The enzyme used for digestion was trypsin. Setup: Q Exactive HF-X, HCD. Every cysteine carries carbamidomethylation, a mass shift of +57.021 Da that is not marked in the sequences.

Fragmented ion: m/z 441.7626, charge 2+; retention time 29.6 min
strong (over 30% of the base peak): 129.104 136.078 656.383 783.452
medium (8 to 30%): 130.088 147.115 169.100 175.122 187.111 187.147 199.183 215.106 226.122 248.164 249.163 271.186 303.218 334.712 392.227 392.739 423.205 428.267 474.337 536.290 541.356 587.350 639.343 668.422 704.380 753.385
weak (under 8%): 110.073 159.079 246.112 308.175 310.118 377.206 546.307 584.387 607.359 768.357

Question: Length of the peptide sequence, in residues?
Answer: Residue count: 8.

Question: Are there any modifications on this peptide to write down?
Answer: No modifications to list.

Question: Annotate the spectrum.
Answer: 110.073 -> immonium H, 129.104 -> y1-H2O, 130.088 -> y1-NH3, 147.115 -> y1, 187.111 -> a2, 215.106 -> b2, 248.164 -> y2, 308.175 -> GHL internal, 310.118 -> DGH internal, 334.712 -> y6 2+, 392.227 -> y7 2+, 423.205 -> DGHL internal, 474.337 -> y4, 668.422 -> y6, 783.452 -> y7

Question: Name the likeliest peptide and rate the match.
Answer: VDGHLLTK - 99%